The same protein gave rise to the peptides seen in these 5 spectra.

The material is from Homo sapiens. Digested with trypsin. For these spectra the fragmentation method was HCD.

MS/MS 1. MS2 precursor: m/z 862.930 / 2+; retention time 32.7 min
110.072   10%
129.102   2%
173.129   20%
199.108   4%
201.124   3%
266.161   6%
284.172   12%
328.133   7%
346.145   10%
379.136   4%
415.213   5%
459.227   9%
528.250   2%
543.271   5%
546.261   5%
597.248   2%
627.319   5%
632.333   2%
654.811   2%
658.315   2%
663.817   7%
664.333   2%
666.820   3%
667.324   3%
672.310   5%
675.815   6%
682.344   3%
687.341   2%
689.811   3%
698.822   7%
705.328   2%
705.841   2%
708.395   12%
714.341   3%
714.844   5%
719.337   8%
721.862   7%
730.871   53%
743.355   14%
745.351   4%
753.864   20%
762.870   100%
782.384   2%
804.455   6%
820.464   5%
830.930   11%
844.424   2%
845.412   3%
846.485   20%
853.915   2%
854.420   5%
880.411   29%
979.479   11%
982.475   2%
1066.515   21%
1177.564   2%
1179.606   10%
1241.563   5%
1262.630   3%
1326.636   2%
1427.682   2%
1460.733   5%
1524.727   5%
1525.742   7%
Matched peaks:
| m/z | ion |
|---|---|
| 284.17 | y2 +HK |
| 415.21 | y3 +M |
| 543.27 | y4 +Q |
| 672.31 | y5 +E |
| 743.36 | y6 +A |
| 880.41 | y7 +H |
| 979.48 | y8 +V |
| 1066.52 | y9 +S |
| 1179.61 | y10 +L |
| 1326.64 | y11 +M(ox) |
| 663.82 | y11++ |
| 1427.68 | y12 +T |
| 714.34 | y12++ |
| 1524.73 | y13 +P |
| 762.87 | y13++ |
| 201.12 | b2 +SI |
| 546.26 | b5 +PTM(ox) |
| 129.10 | y1-H2O |
| 266.16 | y2-H2O |
| 1262.63 | y11-CH4SO |
| 654.81 | y11-H2O++ |
| 682.34 | y12-CH4SO++ |
| 705.33 | y12-H2O++ |
| 705.84 | y12-NH3++ |
| 1460.73 | y13-CH4SO |
| 730.87 | y13-CH4SO++ |
| 753.86 | y13-H2O++ |
| 528.25 | b5-H2O |
| 173.13 | a2 |
| 830.93 | p-CH4SO++ |
| 853.92 | p-H2O++ |
| 854.42 | p-NH3++ |
| 199.11 | PT internal |
| 328.13 | PTM(ox)-H2O internal |
| 346.15 | PTM(ox) internal |
| 459.23 | IPTM(ox) internal |
| 110.07 | immonium H |
| 714.84 | y12++ iso1 |
| 1525.74 | y13 iso1 |
Possible identities:
#1 SIPTM(ox)LSVHAEQMHK (99%)

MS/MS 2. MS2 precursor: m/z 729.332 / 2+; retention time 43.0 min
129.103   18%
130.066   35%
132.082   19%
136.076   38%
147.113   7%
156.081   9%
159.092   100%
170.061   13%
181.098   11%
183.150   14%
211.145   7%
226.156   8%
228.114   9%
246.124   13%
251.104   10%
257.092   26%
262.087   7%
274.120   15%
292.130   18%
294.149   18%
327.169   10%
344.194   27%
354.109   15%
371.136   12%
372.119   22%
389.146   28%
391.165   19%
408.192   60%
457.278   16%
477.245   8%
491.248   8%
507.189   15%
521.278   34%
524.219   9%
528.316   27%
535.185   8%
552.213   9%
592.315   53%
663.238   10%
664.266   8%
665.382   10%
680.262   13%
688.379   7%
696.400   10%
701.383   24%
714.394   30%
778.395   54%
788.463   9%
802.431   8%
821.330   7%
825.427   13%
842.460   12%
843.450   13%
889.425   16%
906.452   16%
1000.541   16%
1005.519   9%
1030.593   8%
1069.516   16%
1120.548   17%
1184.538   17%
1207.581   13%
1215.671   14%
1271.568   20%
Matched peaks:
| m/z | ion |
|---|---|
| 147.11 | y1 +K |
| 294.15 | y2 +M(ox) |
| 408.19 | y3 +N |
| 521.28 | y4 +I |
| 592.32 | y5 +A |
| 778.40 | y6 +W |
| 906.45 | y7 +Q |
| 1069.52 | y8 +Y |
| 1184.54 | y9 +D |
| 1271.57 | y10 +S |
| 274.12 | b2 +WS |
| 389.15 | b3 +D |
| 552.21 | b4 +Y |
| 680.26 | b5 +Q |
| 129.10 | y1-H2O |
| 344.19 | y3-CH4SO |
| 391.17 | y3-NH3 |
| 457.28 | y4-CH4SO |
| 528.32 | y5-CH4SO |
| 714.39 | y6-CH4SO |
| 842.46 | y7-CH4SO |
| 889.43 | y7-NH3 |
| 1005.52 | y8-CH4SO |
| 1120.55 | y9-CH4SO |
| 1207.58 | y10-CH4SO |
| 371.14 | b3-H2O |
| 663.24 | b5-NH3 |
| 246.12 | a2 |
| 524.22 | a4 |
| 262.09 | NM(ox) internal |
| 292.13 | YQ internal |
| 136.08 | immonium Y |
| 159.09 | immonium W |
Possible identities:
#1 WSDYQWAINM(ox)K (99%)

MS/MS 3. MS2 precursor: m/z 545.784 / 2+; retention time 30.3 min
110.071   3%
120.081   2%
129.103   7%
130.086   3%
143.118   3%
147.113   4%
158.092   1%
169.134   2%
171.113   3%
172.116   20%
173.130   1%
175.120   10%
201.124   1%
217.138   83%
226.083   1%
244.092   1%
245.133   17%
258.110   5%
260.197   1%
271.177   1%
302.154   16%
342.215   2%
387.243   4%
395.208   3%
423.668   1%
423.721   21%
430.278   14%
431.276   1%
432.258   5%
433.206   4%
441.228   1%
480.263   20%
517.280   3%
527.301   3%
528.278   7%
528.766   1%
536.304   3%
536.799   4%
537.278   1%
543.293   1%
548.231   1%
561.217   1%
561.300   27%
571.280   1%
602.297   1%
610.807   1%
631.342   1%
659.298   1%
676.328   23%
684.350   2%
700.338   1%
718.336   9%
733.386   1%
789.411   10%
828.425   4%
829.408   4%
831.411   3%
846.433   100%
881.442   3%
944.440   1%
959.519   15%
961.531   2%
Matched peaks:
| m/z | ion |
|---|---|
| 147.11 | y1 +K |
| 432.26 | y3 +RE |
| 561.30 | y4 +E |
| 676.33 | y5 +D |
| 789.41 | y6 +L |
| 395.21 | y6++ |
| 846.43 | y7 +G |
| 423.72 | y7++ |
| 959.52 | y8 +L |
| 480.26 | y8++ |
| 245.13 | b2 +ML |
| 302.15 | b3 +G |
| 129.10 | y1-H2O |
| 130.09 | y1-NH3 |
| 543.29 | y4-H2O |
| 828.43 | y7-H2O |
| 829.41 | y7-NH3 |
| 217.14 | a2 |
| 143.12 | LG-CO internal |
| 171.11 | LG internal |
Possible identities:
#1 MLGLDEREK (99%)

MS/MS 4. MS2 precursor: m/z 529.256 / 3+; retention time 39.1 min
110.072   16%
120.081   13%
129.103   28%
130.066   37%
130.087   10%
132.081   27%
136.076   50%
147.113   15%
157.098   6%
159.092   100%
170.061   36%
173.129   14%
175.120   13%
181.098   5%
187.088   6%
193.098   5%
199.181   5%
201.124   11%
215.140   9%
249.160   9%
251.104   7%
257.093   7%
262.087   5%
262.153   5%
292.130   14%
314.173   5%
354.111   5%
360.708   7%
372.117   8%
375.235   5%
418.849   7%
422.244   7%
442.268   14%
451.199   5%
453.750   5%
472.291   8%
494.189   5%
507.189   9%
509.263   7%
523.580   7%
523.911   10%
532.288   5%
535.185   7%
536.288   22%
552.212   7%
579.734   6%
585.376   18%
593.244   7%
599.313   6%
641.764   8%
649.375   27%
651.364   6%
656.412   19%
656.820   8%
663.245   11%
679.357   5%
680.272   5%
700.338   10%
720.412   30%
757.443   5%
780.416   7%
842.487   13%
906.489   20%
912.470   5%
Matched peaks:
| m/z | ion |
|---|---|
| 147.11 | y1 +K |
| 422.24 | y3 +M(ox)K |
| 536.29 | y4 +N |
| 649.38 | y5 +I |
| 720.41 | y6 +A |
| 360.71 | y6++ |
| 906.49 | y7 +W |
| 453.75 | y7++ |
| 599.31 | y9++ +YQ |
| 656.82 | y10++ +D |
| 700.34 | y11++ +S |
| 552.21 | b4 |
| 680.27 | b5 +Q |
| 129.10 | y1-H2O |
| 130.09 | y1-NH3 |
| 472.29 | y4-CH4SO |
| 585.38 | y5-CH4SO |
| 656.41 | y6-CH4SO |
| 842.49 | y7-CH4SO |
| 509.26 | y8-NH3++ |
| 663.25 | b5-NH3 |
| 523.58 | p-NH3+++ |
| 262.09 | NM(ox) internal |
| 292.13 | YQ internal |
| 494.19 | SDYQ internal |
| 136.08 | immonium Y |
| 159.09 | immonium W |
| 523.91 | p-NH3+++ iso1 |
Possible identities:
#1 WSDYQWAINM(ox)KK (99%)

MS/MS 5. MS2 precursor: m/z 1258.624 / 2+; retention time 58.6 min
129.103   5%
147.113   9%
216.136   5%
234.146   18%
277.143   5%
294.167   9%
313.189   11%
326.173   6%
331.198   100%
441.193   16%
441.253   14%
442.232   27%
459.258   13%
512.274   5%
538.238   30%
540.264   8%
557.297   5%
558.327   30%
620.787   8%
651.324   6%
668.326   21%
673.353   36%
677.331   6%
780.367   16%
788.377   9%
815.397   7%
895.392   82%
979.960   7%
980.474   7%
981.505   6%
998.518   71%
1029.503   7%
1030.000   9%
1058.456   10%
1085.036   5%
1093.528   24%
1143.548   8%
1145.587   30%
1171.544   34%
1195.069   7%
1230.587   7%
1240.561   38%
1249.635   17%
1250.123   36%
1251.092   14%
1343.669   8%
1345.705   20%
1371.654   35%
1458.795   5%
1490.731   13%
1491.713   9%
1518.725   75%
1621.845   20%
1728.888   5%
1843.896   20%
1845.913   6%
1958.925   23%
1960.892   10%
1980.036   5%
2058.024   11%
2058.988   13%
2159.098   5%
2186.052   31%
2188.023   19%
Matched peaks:
| m/z | ion |
|---|---|
| 147.11 | y1 +K |
| 234.15 | y2 +S |
| 331.20 | y3 +P |
| 459.26 | y4 +Q |
| 558.33 | y5 +V |
| 673.35 | y6 +D |
| 788.38 | y7 +D |
| 998.52 | y9 +PL |
| 1145.59 | y10 +F |
| 1345.71 | y12 +SL |
| 1458.80 | y13 +I |
| 1621.85 | y14 +Y |
| 294.17 | b2 +HR |
| 538.24 | b4 +ED |
| 651.32 | b5 +I |
| 780.37 | b6 +E |
| 895.39 | b7 +D |
| 1058.46 | b8 +Y |
| 1171.54 | b9 +I |
| 1371.65 | b11 +SL |
| 1518.73 | b12 +F |
| 1843.90 | b15 +PLD |
| 1958.93 | b16 +D |
| 979.96 | b16++ |
| 1029.50 | b17++ +V |
| 2186.05 | b18 +Q |
| 1093.53 | b18++ |
| 129.10 | y1-H2O |
| 216.14 | y2-H2O |
| 313.19 | y3-H2O |
| 442.23 | y4-NH3 |
| 277.14 | b2-NH3 |
| 1240.56 | b10-H2O |
| 620.79 | b10-H2O++ |
| 677.33 | b11-H2O++ |
| 1143.55 | a9 |
| 1343.67 | a11 |
| 1490.73 | a12 |
| 326.17 | PLD internal |
| 540.26 | PLDDV internal |
| 668.33 | PLDDVQ internal |
| 1030.00 | b17++ iso1 |
Possible identities:
#1 HREDIEDYISLFPLDDVQPSK (99%)

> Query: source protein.
Mediator of RNA polymerase II transcription subunit 24 (MED24, O75448).

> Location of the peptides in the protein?
WSDYQWAINMK (18-28), WSDYQWAINMKK (18-29), SIPTMLSVHAEQMHK (224-238), MLGLDEREK (630-638), HREDIEDYISLFPLDDVQPSK (836-856).

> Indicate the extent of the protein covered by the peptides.
The protein has 989 residues and they cover 57 of them (6%).